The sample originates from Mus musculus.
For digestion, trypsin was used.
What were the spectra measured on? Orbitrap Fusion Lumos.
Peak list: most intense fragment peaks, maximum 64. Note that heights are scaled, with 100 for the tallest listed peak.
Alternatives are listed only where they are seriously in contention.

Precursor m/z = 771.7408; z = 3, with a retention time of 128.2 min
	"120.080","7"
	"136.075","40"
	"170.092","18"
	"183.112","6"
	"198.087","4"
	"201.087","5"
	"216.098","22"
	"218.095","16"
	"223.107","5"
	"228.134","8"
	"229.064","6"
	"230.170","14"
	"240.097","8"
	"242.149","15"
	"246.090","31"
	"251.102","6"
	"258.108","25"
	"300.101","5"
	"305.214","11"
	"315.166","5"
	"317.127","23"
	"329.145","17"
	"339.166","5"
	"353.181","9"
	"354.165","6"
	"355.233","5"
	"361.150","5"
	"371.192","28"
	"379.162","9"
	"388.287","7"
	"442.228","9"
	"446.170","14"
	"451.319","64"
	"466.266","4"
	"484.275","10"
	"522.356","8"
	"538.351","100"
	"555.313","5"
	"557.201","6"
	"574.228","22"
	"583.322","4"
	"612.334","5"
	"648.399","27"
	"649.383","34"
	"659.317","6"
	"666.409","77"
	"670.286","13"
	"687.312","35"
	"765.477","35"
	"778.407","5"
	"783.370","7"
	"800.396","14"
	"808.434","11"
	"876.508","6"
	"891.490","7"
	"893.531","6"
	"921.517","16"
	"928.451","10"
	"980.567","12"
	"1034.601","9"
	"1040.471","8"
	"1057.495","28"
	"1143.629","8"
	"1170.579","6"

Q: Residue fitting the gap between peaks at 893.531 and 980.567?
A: The residue matching the gap of 87.036 is serine (S), residue mass 87.032.

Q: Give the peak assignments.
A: 451.319 = y1 +K(+304.21), 538.351 = y2 +S, 666.409 = y3 +Q, 765.477 = y4 +V, 893.531 = y5 +Q, 980.567 = y6 +S, 1143.629 = y7 +Y, 246.090 = b2 +NM, 317.127 = b3 +A, 446.170 = b4 +E, 574.228 = b5 +Q, 687.312 = b6 +I, 800.396 = b7 +I, 928.451 = b8 +Q, 1057.495 = b9 +E, 1170.579 = b10 +I, 648.399 = y3-H2O, 649.383 = y3-NH3, 876.508 = y5-NH3, 229.064 = b2-NH3, 300.101 = b3-NH3, 557.201 = b5-NH3, 670.286 = b6-NH3, 783.370 = b7-NH3, 1040.471 = b9-NH3, 218.095 = a2, 659.317 = a6, 198.087 = int SQ-H2O, 201.087 = int AE, 216.098 = int SQ, 223.107 = int YS-CO, 228.134 = int QV, 240.097 = int EQ-H2O, 242.149 = int QI, 251.102 = int YS, 258.108 = int EQ, 315.166 = int SQV, 329.145 = int AEQ, 353.181 = int EQI-H2O, 355.233 = int QII, 361.150 = int YSQ-H2O, 371.192 = int EQI, 379.162 = int YSQ, 442.228 = int AEQI, 484.275 = int EQII, 136.075 = Y immonium, 305.214 = intact tag

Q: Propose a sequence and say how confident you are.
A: NMAEQIIQEIYSQVQSK(+304.21)
Match confidence: 0.99
Runners-up: none